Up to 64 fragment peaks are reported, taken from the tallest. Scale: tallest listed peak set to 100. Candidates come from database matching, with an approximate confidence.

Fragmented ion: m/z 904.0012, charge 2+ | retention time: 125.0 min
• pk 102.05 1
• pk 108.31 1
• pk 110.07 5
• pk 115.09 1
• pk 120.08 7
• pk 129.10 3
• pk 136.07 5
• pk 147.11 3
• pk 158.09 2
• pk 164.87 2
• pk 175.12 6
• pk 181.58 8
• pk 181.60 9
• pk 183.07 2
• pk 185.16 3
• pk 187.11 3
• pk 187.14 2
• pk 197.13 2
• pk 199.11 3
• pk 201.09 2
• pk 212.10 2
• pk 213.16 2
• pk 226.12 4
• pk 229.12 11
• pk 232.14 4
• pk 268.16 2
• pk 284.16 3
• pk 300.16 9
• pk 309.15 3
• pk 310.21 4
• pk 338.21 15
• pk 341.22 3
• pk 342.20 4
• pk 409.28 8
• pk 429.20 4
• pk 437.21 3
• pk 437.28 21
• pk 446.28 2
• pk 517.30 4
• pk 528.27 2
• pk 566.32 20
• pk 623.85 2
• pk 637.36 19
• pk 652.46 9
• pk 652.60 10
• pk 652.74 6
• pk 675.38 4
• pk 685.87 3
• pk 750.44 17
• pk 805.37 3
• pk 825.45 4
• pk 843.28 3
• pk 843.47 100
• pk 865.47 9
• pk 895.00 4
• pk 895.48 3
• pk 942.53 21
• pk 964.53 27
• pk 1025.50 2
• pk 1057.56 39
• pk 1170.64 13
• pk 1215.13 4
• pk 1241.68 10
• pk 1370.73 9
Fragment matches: {"y_1": 175.12, "y_2": 232.14, "y_4": 446.28, "y_5": 517.30, "y_7": 675.38, "y_9": 843.47, "y_10": 942.53, "y_11": 1057.56, "y_12": 1170.64, "y_13": 1241.68, "y_14": 1370.73, "y_14++": 685.87, "b_3": 338.21, "b_4": 437.28, "b_5": 566.32, "b_6": 637.36, "b_7": 750.44, "b_8": 865.47, "b_9": 964.53, "y_1-NH3": 158.09, "y_9-H2O": 825.45, "a_2": 197.13, "a_3": 310.21, "a_4": 409.28, "precursor-H2O++": 895.00, "int. LV-CO": 185.16, "int. EA": 201.09, "int. LV": 213.16, "int. PAG": 226.12, "int. VE": 229.12, "int. VPA": 268.16, "int. VEA": 300.16, "int. LVE": 342.20, "int. EAID": 429.20, "immonium E": 102.05}
Sequence: [-17.0265]-QLLVEAIDVPAGTATLGR
Conf.: firm, 99%
Alternative assignments: none
Calculated mass: 1805.9887 Da
Precursor error: -0.5 ppm
Explained intensity: 79%
Cleavages seen: 12 of 17
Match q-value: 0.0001
Source protein: Integrin beta-4 (ITGB4, P16144)
Order taken from the database: Q1-L3, P10-A11, G12-T13, T15-L16

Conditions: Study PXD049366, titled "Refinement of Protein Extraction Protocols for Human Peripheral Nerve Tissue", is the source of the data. The sample is from Homo sapiens. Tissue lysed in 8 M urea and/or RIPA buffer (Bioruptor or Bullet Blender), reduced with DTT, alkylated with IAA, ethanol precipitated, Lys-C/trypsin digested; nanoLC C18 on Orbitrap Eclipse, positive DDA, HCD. Conditions of this sample: material: sural nerve tissue, fresh frozen; extract: RIPA buffer then 8 M urea, Bullet Blender; dose: 10000 µg tissue. Enzymatic digestion was performed using trypsin. Peptides were fragmented with HCD and the spectra were recorded on Orbitrap Eclipse.